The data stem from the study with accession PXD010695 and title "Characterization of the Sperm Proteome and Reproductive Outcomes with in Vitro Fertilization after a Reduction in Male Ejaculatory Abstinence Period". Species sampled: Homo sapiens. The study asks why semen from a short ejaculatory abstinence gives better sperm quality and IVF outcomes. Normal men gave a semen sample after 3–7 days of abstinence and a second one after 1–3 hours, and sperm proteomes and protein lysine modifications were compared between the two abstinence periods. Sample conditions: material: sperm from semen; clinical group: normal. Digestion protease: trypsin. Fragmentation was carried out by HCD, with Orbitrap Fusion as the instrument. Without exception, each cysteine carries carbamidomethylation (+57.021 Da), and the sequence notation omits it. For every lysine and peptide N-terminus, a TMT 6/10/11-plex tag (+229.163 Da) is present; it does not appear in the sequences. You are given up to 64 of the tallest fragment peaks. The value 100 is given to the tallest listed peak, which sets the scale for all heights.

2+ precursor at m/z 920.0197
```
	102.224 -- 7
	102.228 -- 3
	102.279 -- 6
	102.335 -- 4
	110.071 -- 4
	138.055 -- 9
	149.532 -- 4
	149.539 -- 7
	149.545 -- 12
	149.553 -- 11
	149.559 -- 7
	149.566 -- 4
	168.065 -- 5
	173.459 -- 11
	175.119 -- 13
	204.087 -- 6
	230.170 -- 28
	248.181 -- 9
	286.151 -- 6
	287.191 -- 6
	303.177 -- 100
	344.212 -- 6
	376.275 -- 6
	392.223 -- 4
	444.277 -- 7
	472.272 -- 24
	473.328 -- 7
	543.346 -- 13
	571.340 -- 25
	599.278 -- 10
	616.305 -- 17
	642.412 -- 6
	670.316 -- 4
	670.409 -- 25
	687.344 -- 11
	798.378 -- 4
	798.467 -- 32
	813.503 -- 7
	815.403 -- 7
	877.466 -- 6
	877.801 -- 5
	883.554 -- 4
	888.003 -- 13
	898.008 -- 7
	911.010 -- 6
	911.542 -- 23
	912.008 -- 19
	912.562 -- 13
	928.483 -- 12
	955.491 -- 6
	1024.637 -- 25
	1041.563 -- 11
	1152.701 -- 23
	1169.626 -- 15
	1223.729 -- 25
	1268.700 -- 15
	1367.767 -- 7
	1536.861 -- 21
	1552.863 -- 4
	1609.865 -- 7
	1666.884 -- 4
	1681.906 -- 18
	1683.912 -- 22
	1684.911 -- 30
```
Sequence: GGQVVQLLQAPTDQR
Estimated confidence: 99%
Calculated monoisotopic mass: 1838.0213 Da; Explained intensity: 65%; Cleavages seen: 12 of 14; Source protein: Protein HIDE1 (HIDE1, A8MVS5); Species: Homo sapiens; Observed mass: 1838.025 Da; Order not shown by the fragments: P11-D13
Assignments:
y1: 175.12
intact tag: 230.17
y2-17: 286.15
b1: 287.19
y2: 303.18
b2: 344.21
a3: 444.28
b3: 472.27
a4: 543.35
b4: 571.34
y5-17: 599.28
y5: 616.31
a5: 642.41
y6-17: 670.32
b5: 670.41
y6: 687.34
y7-17: 798.38
b6: 798.47
y7: 815.40
a7: 883.55
parent-18(2+): 911.01
b7: 911.54
y8: 928.48
b8: 1024.64
y9: 1041.56
b9: 1152.70
y10: 1169.63
b10: 1223.73
y11: 1268.70
y12: 1367.77
b13: 1536.86